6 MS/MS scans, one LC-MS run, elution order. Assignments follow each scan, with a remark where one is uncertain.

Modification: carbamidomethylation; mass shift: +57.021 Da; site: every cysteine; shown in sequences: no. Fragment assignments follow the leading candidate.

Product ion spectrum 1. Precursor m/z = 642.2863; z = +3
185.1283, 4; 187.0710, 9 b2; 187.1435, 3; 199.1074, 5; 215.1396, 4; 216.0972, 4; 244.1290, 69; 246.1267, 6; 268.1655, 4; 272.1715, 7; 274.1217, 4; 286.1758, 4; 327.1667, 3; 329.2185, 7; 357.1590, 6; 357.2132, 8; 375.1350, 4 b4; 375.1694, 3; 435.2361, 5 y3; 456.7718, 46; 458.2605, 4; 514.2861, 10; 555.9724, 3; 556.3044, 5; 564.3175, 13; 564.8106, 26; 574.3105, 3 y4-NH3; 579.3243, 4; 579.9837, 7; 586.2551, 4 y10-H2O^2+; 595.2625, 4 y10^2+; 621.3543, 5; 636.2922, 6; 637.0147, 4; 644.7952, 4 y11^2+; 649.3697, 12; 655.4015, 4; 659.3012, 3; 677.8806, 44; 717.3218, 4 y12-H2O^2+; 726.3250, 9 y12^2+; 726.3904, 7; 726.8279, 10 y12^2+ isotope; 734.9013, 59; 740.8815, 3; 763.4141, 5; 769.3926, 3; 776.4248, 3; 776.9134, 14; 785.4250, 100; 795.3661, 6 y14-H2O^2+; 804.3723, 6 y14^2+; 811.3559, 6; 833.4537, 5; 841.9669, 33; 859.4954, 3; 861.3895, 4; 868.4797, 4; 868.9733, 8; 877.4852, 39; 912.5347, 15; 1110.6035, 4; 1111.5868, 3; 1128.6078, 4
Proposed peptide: GEMGVYVVSDGSERPYR plus an aluminium ion in place of three protons (+23.958 Da), site not determined - 40%

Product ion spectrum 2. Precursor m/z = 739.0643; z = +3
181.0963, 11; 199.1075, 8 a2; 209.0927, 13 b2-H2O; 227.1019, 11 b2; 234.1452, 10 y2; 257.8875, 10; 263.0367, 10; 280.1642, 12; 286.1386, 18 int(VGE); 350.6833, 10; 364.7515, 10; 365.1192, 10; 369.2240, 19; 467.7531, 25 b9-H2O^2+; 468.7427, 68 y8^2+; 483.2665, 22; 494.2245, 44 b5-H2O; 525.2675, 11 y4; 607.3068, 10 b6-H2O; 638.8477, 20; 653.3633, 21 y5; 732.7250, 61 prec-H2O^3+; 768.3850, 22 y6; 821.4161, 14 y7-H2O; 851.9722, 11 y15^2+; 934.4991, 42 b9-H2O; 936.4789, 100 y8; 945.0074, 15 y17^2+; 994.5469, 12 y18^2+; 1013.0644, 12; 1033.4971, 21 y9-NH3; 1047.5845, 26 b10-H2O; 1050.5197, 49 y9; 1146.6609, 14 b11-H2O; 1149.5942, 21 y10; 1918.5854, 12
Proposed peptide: EPVGEIKQALVNPADKYQSK via the M+1 peak - 99%

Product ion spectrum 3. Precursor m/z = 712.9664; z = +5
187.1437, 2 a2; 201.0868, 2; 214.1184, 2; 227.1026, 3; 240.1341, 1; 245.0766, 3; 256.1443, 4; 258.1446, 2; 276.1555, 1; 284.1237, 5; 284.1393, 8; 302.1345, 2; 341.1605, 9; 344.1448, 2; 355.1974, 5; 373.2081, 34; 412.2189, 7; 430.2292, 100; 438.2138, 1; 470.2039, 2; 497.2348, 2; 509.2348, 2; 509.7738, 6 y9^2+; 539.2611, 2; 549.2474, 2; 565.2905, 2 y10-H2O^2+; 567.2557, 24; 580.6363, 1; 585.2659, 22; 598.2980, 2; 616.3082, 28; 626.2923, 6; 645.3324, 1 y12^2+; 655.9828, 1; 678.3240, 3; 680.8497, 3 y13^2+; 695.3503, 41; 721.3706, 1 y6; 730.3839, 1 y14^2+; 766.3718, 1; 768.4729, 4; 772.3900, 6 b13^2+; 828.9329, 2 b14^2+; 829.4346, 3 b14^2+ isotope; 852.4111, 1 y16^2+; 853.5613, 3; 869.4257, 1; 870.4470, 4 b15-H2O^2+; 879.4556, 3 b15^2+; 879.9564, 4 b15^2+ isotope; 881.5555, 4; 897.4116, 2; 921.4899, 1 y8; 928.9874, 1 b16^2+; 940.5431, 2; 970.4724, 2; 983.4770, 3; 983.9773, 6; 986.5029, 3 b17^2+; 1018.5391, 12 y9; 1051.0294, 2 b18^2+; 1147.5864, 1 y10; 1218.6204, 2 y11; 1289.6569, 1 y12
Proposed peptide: TLKNIEEARPFEDLTVDEVAAAEPSIDEKTTK via the M+1 peak - 90%

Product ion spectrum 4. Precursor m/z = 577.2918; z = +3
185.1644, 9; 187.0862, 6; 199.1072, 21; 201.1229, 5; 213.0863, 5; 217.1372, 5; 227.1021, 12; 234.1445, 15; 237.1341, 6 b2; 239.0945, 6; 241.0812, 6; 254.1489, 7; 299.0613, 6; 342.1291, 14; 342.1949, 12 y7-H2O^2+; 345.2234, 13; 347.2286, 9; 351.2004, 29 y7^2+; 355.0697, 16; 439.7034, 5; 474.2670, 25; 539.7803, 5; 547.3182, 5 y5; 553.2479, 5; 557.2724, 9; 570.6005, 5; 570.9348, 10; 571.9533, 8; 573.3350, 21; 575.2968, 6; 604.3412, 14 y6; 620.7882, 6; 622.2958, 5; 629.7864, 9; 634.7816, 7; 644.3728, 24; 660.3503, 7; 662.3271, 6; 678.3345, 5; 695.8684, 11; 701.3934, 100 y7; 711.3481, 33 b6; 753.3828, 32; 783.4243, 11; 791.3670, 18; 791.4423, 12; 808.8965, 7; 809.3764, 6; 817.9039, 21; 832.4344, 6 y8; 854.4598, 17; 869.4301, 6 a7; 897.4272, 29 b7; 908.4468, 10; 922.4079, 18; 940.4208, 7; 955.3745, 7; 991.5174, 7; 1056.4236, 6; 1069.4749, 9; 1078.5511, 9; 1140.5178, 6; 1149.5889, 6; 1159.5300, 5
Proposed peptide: HVLTMEWMPGTAVTR via the M+1 peak - 90%

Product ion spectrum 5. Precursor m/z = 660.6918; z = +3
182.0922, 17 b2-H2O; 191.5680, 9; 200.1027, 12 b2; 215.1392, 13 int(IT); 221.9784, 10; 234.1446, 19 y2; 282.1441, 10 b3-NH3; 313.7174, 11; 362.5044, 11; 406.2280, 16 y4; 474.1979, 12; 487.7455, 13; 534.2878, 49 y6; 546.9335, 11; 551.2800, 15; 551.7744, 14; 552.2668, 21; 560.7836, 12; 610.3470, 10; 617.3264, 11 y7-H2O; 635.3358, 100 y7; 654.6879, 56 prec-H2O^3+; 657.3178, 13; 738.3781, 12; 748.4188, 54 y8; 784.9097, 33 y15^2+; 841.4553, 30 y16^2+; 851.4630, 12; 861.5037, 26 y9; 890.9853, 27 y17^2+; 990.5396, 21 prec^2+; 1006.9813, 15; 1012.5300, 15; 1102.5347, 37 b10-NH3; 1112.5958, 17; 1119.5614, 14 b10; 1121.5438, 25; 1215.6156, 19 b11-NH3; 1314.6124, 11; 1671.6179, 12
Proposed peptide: QAVITNELVEIITGATASK with a sodium ion in place of a proton (+21.982 Da); the site is not settled - 90%

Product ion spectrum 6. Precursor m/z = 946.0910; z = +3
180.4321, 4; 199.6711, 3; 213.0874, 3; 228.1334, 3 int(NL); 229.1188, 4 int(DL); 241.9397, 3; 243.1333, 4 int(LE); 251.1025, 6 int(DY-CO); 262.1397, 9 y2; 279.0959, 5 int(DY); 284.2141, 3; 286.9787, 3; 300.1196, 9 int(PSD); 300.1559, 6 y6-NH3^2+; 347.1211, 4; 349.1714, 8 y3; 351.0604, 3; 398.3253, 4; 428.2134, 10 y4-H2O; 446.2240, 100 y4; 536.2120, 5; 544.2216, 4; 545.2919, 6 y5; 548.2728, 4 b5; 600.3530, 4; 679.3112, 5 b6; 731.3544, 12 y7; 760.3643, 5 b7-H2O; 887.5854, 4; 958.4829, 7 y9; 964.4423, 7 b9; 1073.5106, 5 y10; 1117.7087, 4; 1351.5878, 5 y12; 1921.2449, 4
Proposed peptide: FGLETMVADLEDYDYDNLDAVPSDK via the M+1 peak - 90%

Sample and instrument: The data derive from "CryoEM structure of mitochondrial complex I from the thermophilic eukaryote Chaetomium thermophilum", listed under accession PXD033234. Sample organism: Thermochaetoides thermophila. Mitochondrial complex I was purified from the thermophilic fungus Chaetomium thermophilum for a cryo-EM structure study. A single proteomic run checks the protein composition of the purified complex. Purified complex I reduced with TCEP, alkylated with IAA, digested on S-Trap, C18 desalted; nanoLC on 50 cm C18 column, 45 min gradient, Orbitrap Fusion Lumos data-dependent HCD. The sample: material: purified mitochondrial complex I. Proteins were digested with trypsin. The mass spectrometer used was Orbitrap Fusion Lumos, with HCD as the fragmentation method.